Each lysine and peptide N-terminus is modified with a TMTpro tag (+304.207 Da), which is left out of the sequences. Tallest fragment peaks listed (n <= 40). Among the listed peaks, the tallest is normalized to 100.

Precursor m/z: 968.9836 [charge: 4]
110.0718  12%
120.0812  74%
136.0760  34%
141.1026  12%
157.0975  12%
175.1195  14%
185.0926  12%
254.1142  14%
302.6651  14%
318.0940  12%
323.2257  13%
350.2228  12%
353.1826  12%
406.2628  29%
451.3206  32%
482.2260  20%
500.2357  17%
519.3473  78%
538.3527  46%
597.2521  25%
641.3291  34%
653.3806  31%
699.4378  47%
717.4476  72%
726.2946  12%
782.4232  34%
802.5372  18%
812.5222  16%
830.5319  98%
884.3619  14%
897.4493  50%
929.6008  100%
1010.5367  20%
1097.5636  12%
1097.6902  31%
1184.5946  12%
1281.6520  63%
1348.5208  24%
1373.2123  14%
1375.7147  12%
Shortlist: {"TLPTLVPAPPSAEDESAFSDDFPSSLDEDSK": "99%"}
Theoretical neutral mass: 3871.9024 Da
Cleavages seen: 15 of 30
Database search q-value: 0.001
From protein: Ankyrin-2 (Ank2, Q8C8R3)
Residues the ladder does not order: P3-T4, P7-A8, P9-F22
Ion assignments: F immonium 120.08, int(PS-CO) 157.10, int(PS) 185.09, int(SDD) 318.09, int(APPS) 353.18, b1 406.26, y1 451.32, int(PPSAE) 482.23, int(PSSLD) 500.24, b2 519.35, y2 538.35, int(PPSAED) 597.25, y9 2+ 641.33, y3 653.38, b4-H2O 699.44, b4 717.45, y4 782.42, a5 802.54, b5-H2O 812.52, b5 830.53, y5 897.45, b6 929.60, y6 1010.54, y7 1097.56, b8 1097.69, y8 1184.59, y9 1281.65

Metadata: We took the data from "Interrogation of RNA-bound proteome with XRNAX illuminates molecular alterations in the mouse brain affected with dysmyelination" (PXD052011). organism=Mus musculus. Sample conditions: material: whole brain. The enzyme used for digestion was trypsin. Spectra were acquired by HCD fragmentation; the instrument was Q Exactive HF-X.